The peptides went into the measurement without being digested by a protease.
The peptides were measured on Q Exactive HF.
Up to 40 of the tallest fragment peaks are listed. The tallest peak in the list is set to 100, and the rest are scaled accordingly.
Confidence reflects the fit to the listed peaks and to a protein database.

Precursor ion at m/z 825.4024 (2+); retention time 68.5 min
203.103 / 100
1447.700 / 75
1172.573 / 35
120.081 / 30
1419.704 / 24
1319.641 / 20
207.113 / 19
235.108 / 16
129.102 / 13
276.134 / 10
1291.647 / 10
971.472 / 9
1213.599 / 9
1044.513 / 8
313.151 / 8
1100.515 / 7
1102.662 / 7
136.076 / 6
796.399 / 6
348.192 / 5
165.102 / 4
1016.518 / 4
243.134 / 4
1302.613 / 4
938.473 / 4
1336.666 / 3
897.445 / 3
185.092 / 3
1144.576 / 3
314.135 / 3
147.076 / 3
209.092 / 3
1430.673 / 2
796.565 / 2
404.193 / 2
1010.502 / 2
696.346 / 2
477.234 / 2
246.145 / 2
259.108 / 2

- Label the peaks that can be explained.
  203.103	y2
1010.502	y8
1302.613	y10
235.108	b2
348.192	b3
477.234	b4
796.399	b6
897.445	b7
1044.513	b8
1172.573	b9
1319.641	b10
1447.700	b11
185.092	y2-H2O
313.151	y3-H2O
314.135	y3-NH3
1430.673	b11-NH3
207.113	a2
1016.518	a8
1144.576	a9
1291.647	a10
1419.704	a11
243.134	internal-LE
276.134	internal-FQ
404.193	internal-QFQ
120.081	imm. F
136.076	imm. Y

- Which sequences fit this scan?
  - SFLEYRTFQFQPS (confidence 0.99)

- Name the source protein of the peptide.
  Scavenger receptor class B member 1 (SCARB1, Q8WTV0, Homo sapiens), residues 112 to 124.

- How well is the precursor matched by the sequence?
  Expected m/z 825.4016; deviation +1.0 ppm.

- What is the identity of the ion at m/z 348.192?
  m/z 348.192, ion b3, the first 3 residues (SFL), charge 1+.